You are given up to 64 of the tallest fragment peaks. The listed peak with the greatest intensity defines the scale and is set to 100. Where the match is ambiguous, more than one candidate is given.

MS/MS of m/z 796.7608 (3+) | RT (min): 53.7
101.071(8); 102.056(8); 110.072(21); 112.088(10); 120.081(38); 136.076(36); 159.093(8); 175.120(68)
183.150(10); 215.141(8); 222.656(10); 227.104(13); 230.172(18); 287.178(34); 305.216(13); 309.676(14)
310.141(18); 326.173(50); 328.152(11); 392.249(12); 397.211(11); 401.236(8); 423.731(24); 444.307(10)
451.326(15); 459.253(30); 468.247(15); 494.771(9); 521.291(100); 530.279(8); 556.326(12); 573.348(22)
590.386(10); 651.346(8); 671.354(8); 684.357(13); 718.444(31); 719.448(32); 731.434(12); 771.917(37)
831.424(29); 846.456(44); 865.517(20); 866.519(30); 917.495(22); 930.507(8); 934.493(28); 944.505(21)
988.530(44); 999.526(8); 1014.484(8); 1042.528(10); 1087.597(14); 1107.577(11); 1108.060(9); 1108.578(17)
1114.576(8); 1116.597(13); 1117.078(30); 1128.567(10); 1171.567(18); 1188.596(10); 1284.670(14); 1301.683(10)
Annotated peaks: y1 +R (175.120), y3 +LR (444.307), y3^2 (222.656), y4 +E (573.348), y4^2 (287.178), y6^2 +LD (401.236), y7 +E (930.507), y8^2 +E (530.279), y9 +E (1188.596), y10 +I (1301.683), y10^2 (651.346), y13^2 +AAV (771.917), y16^2 +PLD (934.493), b1 +[TMTpro]-S (392.249), b2 +E (521.291), b4 +PL (731.434), b5 +D (846.456), b6 +A (917.495), b7 +A (988.530), b8 +V (1087.597), b17^2 (1107.577), y4-17 (556.326), y5-17 (671.354), y8-17 (1042.528), y9-17 (1171.567), y10-17 (1284.670), int EP (227.104), int PLD (326.173), int PLDA (397.211), int PLDAA (468.247), immonium E (102.056), immonium R-17 (112.088), intact tag (305.216)
Top candidate: [TMTpro]-SEPLDAAVIEEELDELRR (almost certain)
Monoisotopic mass: 2387.2505 Da; Precursor mass error: +4.2 ppm; Matched intensity: 56%; Bonds covered: 14 of 17; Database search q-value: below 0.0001; Protein's organism: Mus musculus; Measured neutral mass: 2387.261 Da

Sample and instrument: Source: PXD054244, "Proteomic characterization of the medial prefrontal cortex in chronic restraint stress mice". The biological material was derived from Mus musculus. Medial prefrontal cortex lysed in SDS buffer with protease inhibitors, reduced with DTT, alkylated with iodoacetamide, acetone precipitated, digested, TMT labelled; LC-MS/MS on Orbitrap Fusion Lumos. Experimental condition: material: medial prefrontal cortex. Digestion: trypsin. Measurements were performed with Orbitrap Fusion Lumos as the instrument.